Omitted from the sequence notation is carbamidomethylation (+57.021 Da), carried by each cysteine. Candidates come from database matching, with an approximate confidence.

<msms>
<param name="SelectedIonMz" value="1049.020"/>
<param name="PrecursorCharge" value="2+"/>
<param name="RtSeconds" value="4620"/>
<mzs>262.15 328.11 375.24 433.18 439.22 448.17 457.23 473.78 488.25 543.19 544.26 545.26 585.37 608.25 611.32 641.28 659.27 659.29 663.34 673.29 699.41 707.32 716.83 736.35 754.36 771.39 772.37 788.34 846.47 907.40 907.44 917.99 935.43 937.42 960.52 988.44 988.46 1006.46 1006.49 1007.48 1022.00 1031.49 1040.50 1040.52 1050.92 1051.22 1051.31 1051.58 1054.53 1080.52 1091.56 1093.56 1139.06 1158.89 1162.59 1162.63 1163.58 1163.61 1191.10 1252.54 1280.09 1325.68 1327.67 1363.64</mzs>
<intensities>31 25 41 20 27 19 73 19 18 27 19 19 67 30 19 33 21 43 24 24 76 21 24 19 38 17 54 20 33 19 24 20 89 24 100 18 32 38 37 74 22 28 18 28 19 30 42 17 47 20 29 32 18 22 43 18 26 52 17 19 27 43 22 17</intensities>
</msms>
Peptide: EVVESDLYAMNFNPIISR
Assignment confidence: almost certain, 99%
Other candidates: none found
Share of listed intensity explained: 50% | Source protein: NAD(P)H dehydrogenase [quinone] 1 (NQO1, P15559) | Organism: Homo sapiens | Precursor neutral mass: 2096.025 Da | Order not fixed by the main ion series: E1-E4, P14-I15, S17-R18
Fragment matches: 960.52 -> y8 | 935.43 -> b8 | 699.41 -> y6 | 457.23 -> b4 | 585.37 -> y5 | 772.37 -> b7 | 1163.61 -> y10 M+1 | 659.29 -> b6 | 1162.59 -> y10 | 1325.68 -> y11 | 375.24 -> y3 | 754.36 -> b7-H2O | 1006.49 -> b9 | 641.28 -> b6-H2O | 846.47 -> y7 | 988.46 -> b9-H2O | 262.15 -> y2 | 1091.56 -> y9 | 439.22 -> b4-H2O | 663.34 -> y11++ | 907.44 -> a8 | 544.26 -> b5 | 1040.50 -> precursor-NH3++

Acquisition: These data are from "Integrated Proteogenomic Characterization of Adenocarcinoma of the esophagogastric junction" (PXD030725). Sample species: Homo sapiens. Digestion enzyme: trypsin. Mass spectrometer used: autoflex.